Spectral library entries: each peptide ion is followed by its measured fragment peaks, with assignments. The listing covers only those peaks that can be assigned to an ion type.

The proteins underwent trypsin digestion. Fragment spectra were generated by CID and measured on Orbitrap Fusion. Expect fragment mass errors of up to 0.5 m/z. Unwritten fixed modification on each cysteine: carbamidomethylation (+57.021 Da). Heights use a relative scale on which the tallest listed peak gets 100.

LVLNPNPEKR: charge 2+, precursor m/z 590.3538
185.1 / 20.9 a2
213.1 / 19.6 b2
303.2 / 33.5 y2
370.7 / 16.7 y6++
427.8 / 28.9 y7++
440.4 / 17.2 b4
484.2 / 59.6 y8++
529.3 / 12.0 y4
581.5 / 41.7 prec-H2O++
643.4 / 9.7 y5
723.4 / 7.0 y6-NH3
740.4 / 100.0 y6
741.3 / 37.6 y6 13C
837.5 / 18.2 y7-NH3
854.5 / 39.5 y7
855.5 / 7.6 y7 13C
877.5 / 30.5 b8
950.5 / 12.8 y8-NH3
967.5 / 19.9 y8
968.5 / 4.5 y8 13C
Match confidence: 95%

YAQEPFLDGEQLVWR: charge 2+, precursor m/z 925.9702
361.3 / 20.6 y2
362.3 / 4.3 y2 13C
363.2 / 9.3 b3
460.3 / 11.8 y3
461.4 / 3.8 y3 13C
464.3 / 4.5 a4
475.3 / 4.0 b4-NH3
492.3 / 25.6 b4
493.2 / 7.3 b4 13C
573.5 / 9.0 y4
574.4 / 3.8 y4 13C
680.4 / 10.8 y11++
701.5 / 11.7 y5
702.5 / 5.0 y5 13C
736.4 / 5.1 b6
737.4 / 2.8 b6 13C
800.2 / 19.3 y13-H2O++
830.6 / 3.6 y6
831.5 / 3.9 b7-H2O
849.5 / 13.5 b7
850.4 / 8.3 b7 13C
887.6 / 32.8 y7
888.6 / 17.8 y7 13C
964.5 / 7.4 b8
1002.6 / 34.0 y8
1115.6 / 12.9 y9
1116.6 / 9.3 y9 13C
1150.5 / 3.2 b10
1262.7 / 5.4 y10
1263.8 / 4.8 y10 13C
1278.6 / 2.9 b11
1341.8 / 3.0 y11-H2O
1342.7 / 3.5 y11-NH3
1359.8 / 100.0 y11
1391.7 / 4.7 b12
1392.7 / 4.1 b12 13C
1473.7 / 2.8 b13-NH3
1488.8 / 10.1 y12
1490.8 / 14.0 b13
1491.8 / 11.8 b13 13C
Match confidence: 99%